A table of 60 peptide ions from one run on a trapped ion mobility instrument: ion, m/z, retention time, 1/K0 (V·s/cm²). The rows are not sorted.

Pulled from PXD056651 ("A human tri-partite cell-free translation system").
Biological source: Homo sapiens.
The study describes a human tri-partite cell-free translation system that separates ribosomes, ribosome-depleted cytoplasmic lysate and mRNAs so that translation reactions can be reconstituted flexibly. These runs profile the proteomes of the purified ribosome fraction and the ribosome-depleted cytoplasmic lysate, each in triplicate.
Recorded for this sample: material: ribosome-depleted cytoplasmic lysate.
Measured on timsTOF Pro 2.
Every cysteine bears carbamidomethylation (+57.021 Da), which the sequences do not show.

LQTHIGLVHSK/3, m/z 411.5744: 26.1 min, 1/K0 0.732
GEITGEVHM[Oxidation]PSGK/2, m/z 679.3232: 19.9 min, 1/K0 0.952
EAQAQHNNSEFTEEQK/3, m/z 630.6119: 13.8 min, 1/K0 0.809
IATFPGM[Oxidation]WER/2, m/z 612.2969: 63.1 min, 1/K0 0.891
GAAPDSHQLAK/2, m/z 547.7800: 11.7 min, 1/K0 0.862
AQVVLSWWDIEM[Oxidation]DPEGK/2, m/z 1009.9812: 98.6 min, 1/K0 1.150
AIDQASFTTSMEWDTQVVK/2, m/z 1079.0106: 84.4 min, 1/K0 1.208
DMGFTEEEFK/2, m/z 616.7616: 61.8 min, 1/K0 0.914
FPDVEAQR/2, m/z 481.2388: 36.9 min, 1/K0 0.801
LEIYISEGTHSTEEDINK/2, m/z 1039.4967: 57.0 min, 1/K0 1.170
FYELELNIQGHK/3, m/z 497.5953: 68.2 min, 1/K0 0.766
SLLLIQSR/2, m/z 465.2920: 62.6 min, 1/K0 0.822
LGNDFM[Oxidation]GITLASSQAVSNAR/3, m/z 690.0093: 74.7 min, 1/K0 0.974
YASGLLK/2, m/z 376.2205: 32.6 min, 1/K0 0.736
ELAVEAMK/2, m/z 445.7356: 39.9 min, 1/K0 0.816
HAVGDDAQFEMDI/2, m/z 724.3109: 70.5 min, 1/K0 0.972
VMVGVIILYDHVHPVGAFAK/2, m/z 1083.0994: 91.8 min, 1/K0 1.307
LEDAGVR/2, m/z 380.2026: 14.5 min, 1/K0 0.720
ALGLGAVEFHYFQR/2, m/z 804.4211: 80.6 min, 1/K0 1.122
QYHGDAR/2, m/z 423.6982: 2.2 min, 1/K0 0.752
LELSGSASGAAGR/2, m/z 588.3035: 29.8 min, 1/K0 0.874
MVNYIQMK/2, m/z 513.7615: 49.8 min, 1/K0 0.845
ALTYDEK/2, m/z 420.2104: 18.5 min, 1/K0 0.755
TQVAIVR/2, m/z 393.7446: 27.8 min, 1/K0 0.753
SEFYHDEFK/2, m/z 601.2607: 34.7 min, 1/K0 0.902
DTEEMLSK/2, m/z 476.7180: 25.3 min, 1/K0 0.786
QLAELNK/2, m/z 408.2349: 22.2 min, 1/K0 0.748
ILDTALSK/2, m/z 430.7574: 38.1 min, 1/K0 0.765
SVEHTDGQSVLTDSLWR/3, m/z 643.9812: 67.5 min, 1/K0 0.844
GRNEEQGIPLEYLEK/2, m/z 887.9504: 64.6 min, 1/K0 1.088
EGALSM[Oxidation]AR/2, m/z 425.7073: 13.2 min, 1/K0 0.746
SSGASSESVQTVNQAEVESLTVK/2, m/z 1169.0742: 63.5 min, 1/K0 1.215
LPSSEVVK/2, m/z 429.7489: 26.8 min, 1/K0 0.778
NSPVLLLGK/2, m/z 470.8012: 62.3 min, 1/K0 0.803
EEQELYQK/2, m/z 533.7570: 18.2 min, 1/K0 0.868
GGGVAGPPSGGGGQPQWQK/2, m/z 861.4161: 37.4 min, 1/K0 1.022
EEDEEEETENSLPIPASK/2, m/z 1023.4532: 58.3 min, 1/K0 1.153
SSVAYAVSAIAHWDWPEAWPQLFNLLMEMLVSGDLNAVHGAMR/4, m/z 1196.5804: 106.8 min, 1/K0 1.197
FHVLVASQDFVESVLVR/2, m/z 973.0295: 98.8 min, 1/K0 1.170
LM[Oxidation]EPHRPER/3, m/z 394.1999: 10.5 min, 1/K0 0.704
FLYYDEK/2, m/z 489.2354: 46.1 min, 1/K0 0.832
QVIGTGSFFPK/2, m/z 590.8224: 69.3 min, 1/K0 0.915
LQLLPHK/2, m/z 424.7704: 38.2 min, 1/K0 0.793
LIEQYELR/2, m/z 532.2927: 49.3 min, 1/K0 0.875
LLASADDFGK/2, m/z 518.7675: 47.2 min, 1/K0 0.833
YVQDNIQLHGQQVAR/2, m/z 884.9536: 37.5 min, 1/K0 1.082
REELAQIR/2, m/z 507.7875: 20.7 min, 1/K0 0.833
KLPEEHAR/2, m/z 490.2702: 8.9 min, 1/K0 0.793
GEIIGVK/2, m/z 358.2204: 31.8 min, 1/K0 0.713
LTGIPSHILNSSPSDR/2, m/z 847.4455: 57.5 min, 1/K0 1.068
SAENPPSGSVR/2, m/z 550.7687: 13.8 min, 1/K0 0.825
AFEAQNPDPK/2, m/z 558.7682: 22.5 min, 1/K0 0.859
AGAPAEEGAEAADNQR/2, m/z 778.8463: 18.1 min, 1/K0 0.978
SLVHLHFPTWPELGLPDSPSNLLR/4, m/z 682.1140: 104.0 min, 1/K0 0.834
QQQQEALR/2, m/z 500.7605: 11.2 min, 1/K0 0.854
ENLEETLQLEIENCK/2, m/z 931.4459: 63.6 min, 1/K0 1.098
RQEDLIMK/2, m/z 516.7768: 24.2 min, 1/K0 0.851
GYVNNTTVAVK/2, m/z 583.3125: 33.3 min, 1/K0 0.896
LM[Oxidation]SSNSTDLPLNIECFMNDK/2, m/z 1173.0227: 99.7 min, 1/K0 1.254
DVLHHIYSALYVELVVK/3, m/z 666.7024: 104.1 min, 1/K0 0.852